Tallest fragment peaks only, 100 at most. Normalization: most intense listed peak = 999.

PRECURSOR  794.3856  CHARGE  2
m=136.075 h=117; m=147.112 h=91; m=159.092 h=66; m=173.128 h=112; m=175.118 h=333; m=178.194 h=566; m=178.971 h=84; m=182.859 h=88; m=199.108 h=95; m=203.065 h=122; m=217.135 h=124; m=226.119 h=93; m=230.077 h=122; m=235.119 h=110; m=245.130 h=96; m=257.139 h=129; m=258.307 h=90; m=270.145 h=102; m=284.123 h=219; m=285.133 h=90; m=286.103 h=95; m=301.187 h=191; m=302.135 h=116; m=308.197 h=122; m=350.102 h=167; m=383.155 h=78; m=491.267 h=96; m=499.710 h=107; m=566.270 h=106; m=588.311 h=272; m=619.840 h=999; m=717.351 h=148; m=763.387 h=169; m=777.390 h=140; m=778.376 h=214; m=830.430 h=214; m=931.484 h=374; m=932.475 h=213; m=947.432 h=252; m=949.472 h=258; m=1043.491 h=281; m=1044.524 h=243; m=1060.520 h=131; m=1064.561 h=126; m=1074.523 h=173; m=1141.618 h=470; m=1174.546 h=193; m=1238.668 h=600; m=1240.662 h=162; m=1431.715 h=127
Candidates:
  SDM[Oxidation]PPLTLEGIQDR (near certain)
Chemical formula: C66H110N18O25S
Calculated mass: 1586.7610 Da
Error: -2.8 ppm
Bonds covered: 8 of 13
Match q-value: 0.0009
Observed mass: 1586.757 Da
Termini: one end was not made by the enzyme
Ions assigned:
175.118  y1
588.311  y5
717.351  y6
830.430  y7
931.484  y8
1141.618  y10
1238.668  y11
619.840  y11^2+
203.065  b2
350.102  b3
286.103  b3-64
383.155  b4-64
308.197  int(PPL)

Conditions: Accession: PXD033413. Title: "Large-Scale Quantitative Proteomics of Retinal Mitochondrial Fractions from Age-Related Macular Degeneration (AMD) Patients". The specimen is from Homo sapiens. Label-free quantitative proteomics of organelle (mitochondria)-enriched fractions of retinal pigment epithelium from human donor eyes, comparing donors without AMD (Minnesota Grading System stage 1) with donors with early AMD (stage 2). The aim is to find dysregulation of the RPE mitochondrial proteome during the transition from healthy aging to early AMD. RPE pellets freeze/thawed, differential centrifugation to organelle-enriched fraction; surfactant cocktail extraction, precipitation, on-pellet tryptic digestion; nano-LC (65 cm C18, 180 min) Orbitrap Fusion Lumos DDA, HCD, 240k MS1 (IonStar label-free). Conditions of this sample: material: retinal pigment epithelium, organelle-enriched fraction; clinical group: no AMD (Minnesota Grading System stage 1). Proteolytic enzyme: trypsin. Spectrometer: Orbitrap Fusion Lumos.